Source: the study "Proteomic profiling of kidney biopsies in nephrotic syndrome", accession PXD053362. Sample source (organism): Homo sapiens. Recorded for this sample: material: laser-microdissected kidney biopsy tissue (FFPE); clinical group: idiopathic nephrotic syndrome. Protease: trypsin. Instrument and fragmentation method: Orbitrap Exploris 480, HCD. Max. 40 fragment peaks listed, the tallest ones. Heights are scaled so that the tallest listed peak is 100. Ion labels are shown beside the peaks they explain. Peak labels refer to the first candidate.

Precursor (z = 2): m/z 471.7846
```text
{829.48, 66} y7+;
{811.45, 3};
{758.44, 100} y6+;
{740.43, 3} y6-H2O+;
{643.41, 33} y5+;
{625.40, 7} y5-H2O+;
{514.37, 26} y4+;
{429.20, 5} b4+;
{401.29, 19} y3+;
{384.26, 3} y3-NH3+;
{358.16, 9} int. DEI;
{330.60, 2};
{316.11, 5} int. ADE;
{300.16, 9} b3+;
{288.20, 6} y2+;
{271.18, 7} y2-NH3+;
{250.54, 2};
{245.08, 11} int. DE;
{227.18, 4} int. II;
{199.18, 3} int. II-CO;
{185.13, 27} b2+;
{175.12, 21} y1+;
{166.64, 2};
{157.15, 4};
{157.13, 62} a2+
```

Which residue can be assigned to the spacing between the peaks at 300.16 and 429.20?
The match is glutamate (E): gap 129.04, residue mass 129.04.

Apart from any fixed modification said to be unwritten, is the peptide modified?
Negative.

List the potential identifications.
LADEIIIR [near certain, 99%]

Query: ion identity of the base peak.
The ion observed at m/z 758.44 is y6+. It represents the last 6 residues (DEIIIR), charge 1+.